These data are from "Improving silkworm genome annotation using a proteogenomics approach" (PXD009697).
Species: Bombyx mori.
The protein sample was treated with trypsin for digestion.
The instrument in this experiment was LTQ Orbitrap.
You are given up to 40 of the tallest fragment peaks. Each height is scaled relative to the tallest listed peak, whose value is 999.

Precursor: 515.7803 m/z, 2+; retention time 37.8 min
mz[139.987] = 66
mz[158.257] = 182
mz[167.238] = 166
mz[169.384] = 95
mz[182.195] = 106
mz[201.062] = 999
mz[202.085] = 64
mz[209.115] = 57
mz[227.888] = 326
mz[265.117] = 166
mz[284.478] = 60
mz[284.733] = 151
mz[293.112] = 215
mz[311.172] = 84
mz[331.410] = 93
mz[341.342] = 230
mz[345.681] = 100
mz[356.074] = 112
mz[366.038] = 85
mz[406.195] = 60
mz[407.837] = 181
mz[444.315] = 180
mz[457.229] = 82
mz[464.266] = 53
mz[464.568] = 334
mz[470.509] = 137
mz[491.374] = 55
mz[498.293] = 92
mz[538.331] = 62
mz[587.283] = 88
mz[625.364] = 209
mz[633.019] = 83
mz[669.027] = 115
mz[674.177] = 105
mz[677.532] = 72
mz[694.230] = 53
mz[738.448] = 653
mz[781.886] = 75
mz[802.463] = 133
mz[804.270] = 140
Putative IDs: {"YELSGVLLH": "65%"}
Neutral mass: 1029.546 Da
Assigned peaks: 265.12 -> a2, 293.11 -> b2, 406.20 -> b3, 538.33 -> y5, 625.36 -> y6, 738.45 -> y7